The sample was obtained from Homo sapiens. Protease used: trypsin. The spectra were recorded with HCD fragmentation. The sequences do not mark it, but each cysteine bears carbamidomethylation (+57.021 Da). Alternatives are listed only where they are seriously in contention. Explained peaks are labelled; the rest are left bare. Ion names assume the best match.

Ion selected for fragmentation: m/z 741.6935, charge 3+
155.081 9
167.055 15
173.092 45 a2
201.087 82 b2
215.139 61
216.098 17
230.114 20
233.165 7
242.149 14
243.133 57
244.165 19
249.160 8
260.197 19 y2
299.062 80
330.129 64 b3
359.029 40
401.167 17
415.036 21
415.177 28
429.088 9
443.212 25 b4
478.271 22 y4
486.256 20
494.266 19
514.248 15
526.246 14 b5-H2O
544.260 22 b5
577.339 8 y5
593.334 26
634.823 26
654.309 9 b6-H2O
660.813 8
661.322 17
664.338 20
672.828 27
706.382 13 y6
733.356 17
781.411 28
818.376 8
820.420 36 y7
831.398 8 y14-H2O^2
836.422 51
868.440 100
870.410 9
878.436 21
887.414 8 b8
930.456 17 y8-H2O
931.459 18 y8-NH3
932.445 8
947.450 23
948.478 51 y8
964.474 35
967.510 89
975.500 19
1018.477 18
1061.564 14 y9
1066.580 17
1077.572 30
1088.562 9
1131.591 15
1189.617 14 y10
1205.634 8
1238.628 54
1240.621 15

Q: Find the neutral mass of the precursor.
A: 2222.059 Da, which is the difference m/z − 1.00728 multiplied by 3.

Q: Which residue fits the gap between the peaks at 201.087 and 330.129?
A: The gap equals 129.042 and corresponds to glutamate (E), which has a residue mass of 129.043.

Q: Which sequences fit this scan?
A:
1. AEELTQTNM(ox)QLQNEVSMLK: 99%
Probably co-isolated: LEGDVVSGTESLFK/2 at m/z 740.88, with 243.133 -> b2 | 514.248 -> b5 | 781.411 -> y7 | 868.440 -> y8 | 967.510 -> y9 | 1066.580 -> y10 | 1238.628 -> y12